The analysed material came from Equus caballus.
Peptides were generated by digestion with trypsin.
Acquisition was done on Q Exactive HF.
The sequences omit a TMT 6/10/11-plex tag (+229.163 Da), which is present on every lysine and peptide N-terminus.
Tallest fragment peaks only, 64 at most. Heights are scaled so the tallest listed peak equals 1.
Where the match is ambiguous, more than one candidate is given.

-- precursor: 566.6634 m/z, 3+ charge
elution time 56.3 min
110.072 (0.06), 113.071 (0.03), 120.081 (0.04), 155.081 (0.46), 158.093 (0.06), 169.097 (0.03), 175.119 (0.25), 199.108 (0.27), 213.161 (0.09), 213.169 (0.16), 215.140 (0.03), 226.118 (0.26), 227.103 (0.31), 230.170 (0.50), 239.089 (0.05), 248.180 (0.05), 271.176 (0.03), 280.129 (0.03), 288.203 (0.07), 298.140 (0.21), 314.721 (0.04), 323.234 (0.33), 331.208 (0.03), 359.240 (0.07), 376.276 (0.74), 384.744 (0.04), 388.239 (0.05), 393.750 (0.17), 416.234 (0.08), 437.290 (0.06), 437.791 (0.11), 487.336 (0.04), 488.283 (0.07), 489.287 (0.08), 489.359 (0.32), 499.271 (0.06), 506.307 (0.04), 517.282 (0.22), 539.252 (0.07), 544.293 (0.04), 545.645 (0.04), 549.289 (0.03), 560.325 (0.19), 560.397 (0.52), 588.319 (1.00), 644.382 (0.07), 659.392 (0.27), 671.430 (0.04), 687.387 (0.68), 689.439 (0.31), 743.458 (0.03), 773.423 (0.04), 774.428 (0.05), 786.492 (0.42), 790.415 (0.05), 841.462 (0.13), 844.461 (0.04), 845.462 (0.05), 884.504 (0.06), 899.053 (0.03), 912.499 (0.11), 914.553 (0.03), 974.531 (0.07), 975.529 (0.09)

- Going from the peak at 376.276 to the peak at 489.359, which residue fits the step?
  The spacing comes out at 113.083. That corresponds to leucine or isoleucine (L/I), residue mass 113.084.

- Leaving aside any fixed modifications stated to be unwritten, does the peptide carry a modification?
  None.

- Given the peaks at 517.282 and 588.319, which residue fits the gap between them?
  They sit 71.037 apart, and that matches alanine (A) (residue mass 71.037).

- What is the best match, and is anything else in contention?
  GETAVPGAPEALK
Est. probability: 0.99

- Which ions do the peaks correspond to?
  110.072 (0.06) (unassigned), 113.071 (0.03) (unassigned), 120.081 (0.04) (unassigned), 155.081 (0.46) (int(PG)), 158.093 (0.06) (unassigned), 169.097 (0.03) (int(AP)), 175.119 (0.25) (unassigned), 199.108 (0.27) (int(PE-28)), 213.161 (0.09) (unassigned), 213.169 (0.16) (unassigned), 215.140 (0.03) (unassigned), 226.118 (0.26) (int(PGA)), 227.103 (0.31) (int(PE)), 230.170 (0.50) (intact tag), 239.089 (0.05) (unassigned), 248.180 (0.05) (unassigned), 271.176 (0.03) (unassigned), 280.129 (0.03) (int(APE-18)), 288.203 (0.07) (unassigned), 298.140 (0.21) (int(APE)), 314.721 (0.04) (unassigned), 323.234 (0.33) (unassigned), 331.208 (0.03) (unassigned), 359.240 (0.07) (unassigned), 376.276 (0.74) (y1), 384.744 (0.04) (y5-18^2+), 388.239 (0.05) (a2), 393.750 (0.17) (y5^2+), 416.234 (0.08) (b2), 437.290 (0.06) (unassigned), 437.791 (0.11) (unassigned), 487.336 (0.04) (unassigned), 488.283 (0.07) (unassigned), 489.287 (0.08) (a3), 489.359 (0.32) (y2), 499.271 (0.06) (b3-18), 506.307 (0.04) (y8^2+), 517.282 (0.22) (b3), 539.252 (0.07) (unassigned), 544.293 (0.04) (unassigned), 545.645 (0.04) (unassigned), 549.289 (0.03) (unassigned), 560.325 (0.19) (a4), 560.397 (0.52) (y3), 588.319 (1.00) (b4), 644.382 (0.07) (unassigned), 659.392 (0.27) (a5), 671.430 (0.04) (y4-18), 687.387 (0.68) (b5), 689.439 (0.31) (y4), 743.458 (0.03) (unassigned), 773.423 (0.04) (unassigned), 774.428 (0.05) (unassigned), 786.492 (0.42) (y5), 790.415 (0.05) (unassigned), 841.462 (0.13) (b7), 844.461 (0.04) (unassigned), 845.462 (0.05) (unassigned), 884.504 (0.06) (a8), 899.053 (0.03) (unassigned), 912.499 (0.11) (b8), 914.553 (0.03) (y7), 974.531 (0.07) (unassigned), 975.529 (0.09) (unassigned)

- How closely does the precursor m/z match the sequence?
  The calculated value is m/z 566.6661, and the resulting error is -4.8 ppm.

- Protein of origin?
  Glycerol-3-phosphate phosphatase (PGP, F6ZBD7), residues 42 to 54.